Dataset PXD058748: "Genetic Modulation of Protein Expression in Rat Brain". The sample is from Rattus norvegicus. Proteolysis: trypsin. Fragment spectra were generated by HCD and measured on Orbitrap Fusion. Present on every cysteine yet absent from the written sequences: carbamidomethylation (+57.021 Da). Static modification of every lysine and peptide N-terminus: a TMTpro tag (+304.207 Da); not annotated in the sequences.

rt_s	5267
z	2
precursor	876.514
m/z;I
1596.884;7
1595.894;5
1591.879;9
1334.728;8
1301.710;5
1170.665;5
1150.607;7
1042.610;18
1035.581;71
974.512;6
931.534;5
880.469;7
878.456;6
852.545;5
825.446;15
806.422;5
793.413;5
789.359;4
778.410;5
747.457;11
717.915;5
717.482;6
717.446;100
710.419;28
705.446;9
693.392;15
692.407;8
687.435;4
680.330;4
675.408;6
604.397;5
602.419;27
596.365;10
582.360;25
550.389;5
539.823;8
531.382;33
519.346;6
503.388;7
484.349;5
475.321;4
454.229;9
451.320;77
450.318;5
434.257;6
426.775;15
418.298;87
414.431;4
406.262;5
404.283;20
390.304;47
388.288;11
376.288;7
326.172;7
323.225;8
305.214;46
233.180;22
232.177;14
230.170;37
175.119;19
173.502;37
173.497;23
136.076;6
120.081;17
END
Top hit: ILADPLDQMK (confidence 99%)
Monoisotopic mass: 1751.0148 Da | Explained intensity: 61% | Cleavages seen: 8 of 9 | Protein match: Reticulon-1 (Rtn1, Q64548) | Location: 179-188 | Taxon: Rattus norvegicus | Residues whose order the peaks leave open: P5-L6
Ions assigned:
m/z 305.214: whole tag
m/z 326.172: DPL internal
m/z 390.304: a1
m/z 418.298: b1
m/z 451.320: y1
m/z 454.229: PLDQ internal
m/z 503.388: a2
m/z 531.382: b2
m/z 582.360: y2
m/z 602.419: b3
m/z 692.407: y3-H2O
m/z 693.392: y3-NH3
m/z 710.419: y3
m/z 717.446: b4
m/z 825.446: y4
m/z 1035.581: y6
m/z 1042.610: b7
m/z 1150.607: y7
m/z 1170.665: b8
m/z 1301.710: b9
m/z 1334.728: y9